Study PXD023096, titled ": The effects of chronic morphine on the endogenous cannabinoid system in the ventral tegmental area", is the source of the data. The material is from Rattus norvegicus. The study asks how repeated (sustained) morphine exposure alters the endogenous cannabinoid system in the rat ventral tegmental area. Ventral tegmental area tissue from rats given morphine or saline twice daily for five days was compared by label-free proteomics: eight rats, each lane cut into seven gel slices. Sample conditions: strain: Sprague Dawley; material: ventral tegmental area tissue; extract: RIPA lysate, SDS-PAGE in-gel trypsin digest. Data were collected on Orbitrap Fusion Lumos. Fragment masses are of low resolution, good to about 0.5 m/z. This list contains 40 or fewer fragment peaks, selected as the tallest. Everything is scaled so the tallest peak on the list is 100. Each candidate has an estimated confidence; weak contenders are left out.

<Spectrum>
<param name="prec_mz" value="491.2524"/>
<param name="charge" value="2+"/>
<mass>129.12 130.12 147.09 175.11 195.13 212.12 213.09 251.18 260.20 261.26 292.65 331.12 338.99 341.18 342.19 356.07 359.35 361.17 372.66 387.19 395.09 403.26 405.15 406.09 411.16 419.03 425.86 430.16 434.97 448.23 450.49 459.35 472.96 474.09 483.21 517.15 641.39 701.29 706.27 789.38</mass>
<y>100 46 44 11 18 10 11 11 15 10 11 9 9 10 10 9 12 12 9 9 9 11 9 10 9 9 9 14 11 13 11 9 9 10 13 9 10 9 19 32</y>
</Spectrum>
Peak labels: 147.09 y1, 260.20 y2, 361.17 y3, 448.23 y4, 706.27 y6, 405.15 b3, 129.12 y1-H2O, 387.19 b3-H2O, 517.15 b4-NH3
Best hit: KM[+15.9949]EESTLK
Confidence in the match: 0.99
Next best: none found
Calculated mass: 980.4848 Da | Matched intensity: 38% | Taxon: Rattus norvegicus | Neutral mass: 980.490 Da